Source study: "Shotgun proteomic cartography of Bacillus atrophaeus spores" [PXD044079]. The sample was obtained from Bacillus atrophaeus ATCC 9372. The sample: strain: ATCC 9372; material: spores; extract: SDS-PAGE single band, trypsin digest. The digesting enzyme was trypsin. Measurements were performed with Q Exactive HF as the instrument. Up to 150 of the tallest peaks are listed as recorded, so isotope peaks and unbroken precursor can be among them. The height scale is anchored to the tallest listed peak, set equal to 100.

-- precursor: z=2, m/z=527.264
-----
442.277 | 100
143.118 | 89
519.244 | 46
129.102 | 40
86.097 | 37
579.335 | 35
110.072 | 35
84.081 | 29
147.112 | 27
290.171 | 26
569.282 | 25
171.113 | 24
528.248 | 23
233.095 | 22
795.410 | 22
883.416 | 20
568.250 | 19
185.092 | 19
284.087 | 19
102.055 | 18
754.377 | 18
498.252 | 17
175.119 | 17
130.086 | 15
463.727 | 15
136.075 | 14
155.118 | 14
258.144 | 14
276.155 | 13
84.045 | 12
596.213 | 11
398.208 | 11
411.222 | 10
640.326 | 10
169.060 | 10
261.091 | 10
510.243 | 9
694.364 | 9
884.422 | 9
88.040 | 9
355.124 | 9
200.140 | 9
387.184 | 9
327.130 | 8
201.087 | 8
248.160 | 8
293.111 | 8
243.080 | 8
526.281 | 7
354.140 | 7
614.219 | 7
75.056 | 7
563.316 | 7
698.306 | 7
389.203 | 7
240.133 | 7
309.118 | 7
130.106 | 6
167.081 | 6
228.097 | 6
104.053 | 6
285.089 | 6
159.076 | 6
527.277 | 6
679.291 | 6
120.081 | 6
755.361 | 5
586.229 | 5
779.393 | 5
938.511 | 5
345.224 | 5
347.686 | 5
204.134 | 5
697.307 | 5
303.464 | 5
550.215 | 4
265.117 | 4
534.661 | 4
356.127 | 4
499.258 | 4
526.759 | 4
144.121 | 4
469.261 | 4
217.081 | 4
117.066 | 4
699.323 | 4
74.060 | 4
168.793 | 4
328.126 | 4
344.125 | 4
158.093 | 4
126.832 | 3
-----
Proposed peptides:
1. GIENAASYTK	almost certain
Calculated monoisotopic mass: 1052.5138 Da | Backbone bonds with an ion: 8 of 9 | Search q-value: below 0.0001 | Protein match: Histidine ammonia-lyase (hutH, A0ABM5M2N5) | Protein's organism: Bacillus atrophaeus | Observed mass: 1052.513 Da | Order not shown by the fragments: G1-I2
Fragment matches: 74.060: immonium T | 84.045: immonium E-H2O | 84.081: immonium K-NH3 | 86.097: immonium L/I | 102.055: immonium E | 129.102: y1-H2O | 130.086: y1-NH3 | 130.106: y1-H2O+i | 136.075: immonium Y | 143.118: a2 | 144.121: a2+i | 147.112: y1 | 171.113: b2 | 248.160: y2 | 411.222: y3 | 498.252: y4 | 499.258: y4+i | 569.282: y5 | 640.326: y6 | 754.377: y7 | 883.416: y8 | 884.422: y8+i